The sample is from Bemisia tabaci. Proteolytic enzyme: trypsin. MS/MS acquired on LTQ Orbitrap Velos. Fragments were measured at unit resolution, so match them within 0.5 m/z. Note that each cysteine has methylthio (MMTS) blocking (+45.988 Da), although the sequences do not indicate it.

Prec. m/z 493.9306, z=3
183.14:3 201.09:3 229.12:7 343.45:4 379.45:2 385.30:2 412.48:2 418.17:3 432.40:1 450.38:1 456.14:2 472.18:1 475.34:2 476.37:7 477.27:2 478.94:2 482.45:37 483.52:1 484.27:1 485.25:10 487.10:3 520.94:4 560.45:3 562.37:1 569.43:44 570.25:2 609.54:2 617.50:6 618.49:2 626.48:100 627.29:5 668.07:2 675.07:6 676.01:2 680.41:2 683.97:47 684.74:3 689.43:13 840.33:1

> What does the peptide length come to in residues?
Its length is 13 residues.

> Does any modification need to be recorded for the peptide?
None.

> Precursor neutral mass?
First m/z − 1.00728, then × 3: 1478.770 Da.

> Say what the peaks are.
  385.30 y6^2
  520.94 y9^2 +GTL
  569.43 y10^2 +P
  626.48 y11^2 +N
  683.97 y12^2 +D
  229.12 b2 +LD
  560.45 y10-18^2
  617.50 y11-18^2
  201.09 a2

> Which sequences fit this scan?
LDNPGTLEDLHKK
Match confidence: 99%

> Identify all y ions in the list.
y6, y9, y10, y11 and y12.

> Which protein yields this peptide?
Uncharacterized protein (BEMITA_LOCUS14279, A0A9P0AP91), residues 41 to 53.

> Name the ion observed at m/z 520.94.
The m/z 520.94 peak is y9^2, meaning the last 9 residues (GTLEDLHKK), charge 2+.